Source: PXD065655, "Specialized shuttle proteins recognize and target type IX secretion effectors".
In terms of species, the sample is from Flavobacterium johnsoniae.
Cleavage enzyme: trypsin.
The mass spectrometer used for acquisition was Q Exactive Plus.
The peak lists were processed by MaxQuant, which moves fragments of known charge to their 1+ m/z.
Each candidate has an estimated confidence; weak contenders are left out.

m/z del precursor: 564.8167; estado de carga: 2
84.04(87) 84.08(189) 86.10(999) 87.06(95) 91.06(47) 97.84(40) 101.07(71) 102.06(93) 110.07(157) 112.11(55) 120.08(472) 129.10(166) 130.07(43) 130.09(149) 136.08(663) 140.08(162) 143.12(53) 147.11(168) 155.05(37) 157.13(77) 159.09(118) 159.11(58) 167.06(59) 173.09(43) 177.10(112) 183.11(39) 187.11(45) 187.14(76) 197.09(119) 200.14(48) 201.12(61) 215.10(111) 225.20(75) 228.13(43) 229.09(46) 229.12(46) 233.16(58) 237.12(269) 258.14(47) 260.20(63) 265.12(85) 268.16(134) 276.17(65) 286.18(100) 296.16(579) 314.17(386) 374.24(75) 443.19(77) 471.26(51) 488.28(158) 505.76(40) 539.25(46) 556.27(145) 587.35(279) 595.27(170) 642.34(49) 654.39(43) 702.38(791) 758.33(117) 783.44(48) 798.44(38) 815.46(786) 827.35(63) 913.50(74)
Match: [Formyl]-VSVIDVNNIK
Confidence: fairly high, 85%
Also possible: VS[Formyl]VIDVNNIK [very low, 5%]
These differ only in where the modification sits.
Formula: C49H85N13O17
Precursor mass error: +0.2 ppm
Intensity explained: 58%
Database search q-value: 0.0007
Source protein: Ppx/GppA phosphatase family protein (SAMN05444388_10119, A0A1M5FMY7)
Position in protein: 42-51
Taxon: Flavobacterium johnsoniae
Measured neutral mass: 1127.619 Da
Order taken from the database: V1-S2
Assigned peaks (best match):
84.08	Imm-K-NH3
86.10	Imm-L/I
87.06	Imm-N
129.10	y1-H2O
130.09	y1-NH3
147.11	y1
187.11	a2
197.09	b2-H2O
200.14	int. NI-CO
201.12	int. ID-CO
215.10	b2
228.13	int. NI
229.09	int. NN
229.12	int. ID
260.20	y2
286.18	a3
296.16	b3-H2O
314.17	b3
374.24	y3
443.19	int. DVNN
471.26	y4-NH3
488.28	y4
587.35	y5
702.38	y6
815.46	y7